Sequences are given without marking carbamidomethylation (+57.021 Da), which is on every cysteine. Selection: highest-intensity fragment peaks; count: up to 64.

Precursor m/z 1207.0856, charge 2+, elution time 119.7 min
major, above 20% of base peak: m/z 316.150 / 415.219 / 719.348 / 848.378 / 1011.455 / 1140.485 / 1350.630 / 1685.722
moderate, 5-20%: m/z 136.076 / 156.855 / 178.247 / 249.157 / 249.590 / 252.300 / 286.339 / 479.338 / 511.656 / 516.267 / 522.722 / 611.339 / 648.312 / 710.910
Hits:
#1 SDLVVTIGYDPIEYEASNWNK: 90%
Modified residues: none; Precursor mass error: +3.4 ppm; Explained intensity: 74%; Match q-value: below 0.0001; Neutral mass: 2412.157 Da; Order taken from the database: S1-L3, V5-I7, G8-D10, P11-I12, S17-K21
Matched peaks: 648.312 = y5 | 719.348 = y6 | 848.378 = y7 | 1011.455 = y8 | 1140.485 = y9 | 1350.630 = y11 | 1685.722 = y14 | 316.150 = b3 | 415.219 = b4 | 136.076 = Imm-Y

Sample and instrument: The sample originates from Staphylococcus aureus. The digestion used trypsin. Instrument = Orbitrap Fusion Lumos.